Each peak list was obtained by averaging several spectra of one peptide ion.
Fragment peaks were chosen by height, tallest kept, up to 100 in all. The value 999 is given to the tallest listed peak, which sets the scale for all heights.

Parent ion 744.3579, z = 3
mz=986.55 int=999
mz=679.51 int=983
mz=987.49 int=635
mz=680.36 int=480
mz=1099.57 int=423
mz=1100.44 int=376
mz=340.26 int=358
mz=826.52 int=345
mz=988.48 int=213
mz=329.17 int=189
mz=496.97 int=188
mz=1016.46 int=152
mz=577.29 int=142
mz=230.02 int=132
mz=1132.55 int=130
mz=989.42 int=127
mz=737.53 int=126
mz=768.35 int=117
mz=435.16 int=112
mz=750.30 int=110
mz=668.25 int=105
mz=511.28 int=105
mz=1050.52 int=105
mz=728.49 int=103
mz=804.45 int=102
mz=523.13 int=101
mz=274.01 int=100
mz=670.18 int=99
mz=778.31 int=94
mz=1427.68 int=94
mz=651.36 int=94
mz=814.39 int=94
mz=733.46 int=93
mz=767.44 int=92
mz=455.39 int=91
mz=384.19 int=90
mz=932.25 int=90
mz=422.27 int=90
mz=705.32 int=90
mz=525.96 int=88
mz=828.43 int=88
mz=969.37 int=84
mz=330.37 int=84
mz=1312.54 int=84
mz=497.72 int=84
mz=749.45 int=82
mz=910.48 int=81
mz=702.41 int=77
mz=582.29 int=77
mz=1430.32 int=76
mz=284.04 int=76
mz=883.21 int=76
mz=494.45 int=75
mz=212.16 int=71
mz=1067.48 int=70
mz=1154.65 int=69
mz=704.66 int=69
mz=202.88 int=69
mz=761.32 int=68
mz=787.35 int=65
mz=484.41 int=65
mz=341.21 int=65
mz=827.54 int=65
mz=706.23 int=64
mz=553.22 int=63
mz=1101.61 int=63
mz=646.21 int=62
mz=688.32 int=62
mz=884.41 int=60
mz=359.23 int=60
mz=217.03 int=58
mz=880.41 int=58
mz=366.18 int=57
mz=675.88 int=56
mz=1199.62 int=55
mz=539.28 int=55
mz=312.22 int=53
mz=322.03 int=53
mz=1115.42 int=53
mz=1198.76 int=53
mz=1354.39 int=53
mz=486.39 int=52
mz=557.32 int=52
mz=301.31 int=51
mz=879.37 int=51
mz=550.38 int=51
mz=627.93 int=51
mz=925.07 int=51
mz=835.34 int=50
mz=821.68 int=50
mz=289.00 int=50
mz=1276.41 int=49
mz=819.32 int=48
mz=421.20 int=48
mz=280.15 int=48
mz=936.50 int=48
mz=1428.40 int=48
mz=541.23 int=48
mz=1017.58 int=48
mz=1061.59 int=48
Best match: SDYPNQVN(deam)NVLC(cam)FPFIFR - uncertain; or SDYPNQVNN(deam)VLC(cam)FPFIFR - outside chance
Too few site-determining ions to place the modification firmly.
Ions assigned (first sequence):
m/z 340.26: y5^2+
m/z 366.18: b3
m/z 550.38: y8^2+
m/z 577.29: b5
m/z 582.29: y4
m/z 679.51: y5
m/z 680.36: y5 13C
m/z 688.32: b6-NH3
m/z 705.32: b6
m/z 787.35: b7-NH3
m/z 804.45: b7
m/z 826.52: y6
m/z 827.54: y6 13C
m/z 986.55: y7
m/z 987.49: y7 13C
m/z 1016.46: b9-NH3
m/z 1017.58: b9-NH3 13C
m/z 1099.57: y8
m/z 1132.55: b10
m/z 1198.76: y9
m/z 1427.68: y11

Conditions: Source organism: Escherichia coli. Ion dissociation was performed by HCD. Fragment tolerance: 0.5 m/z.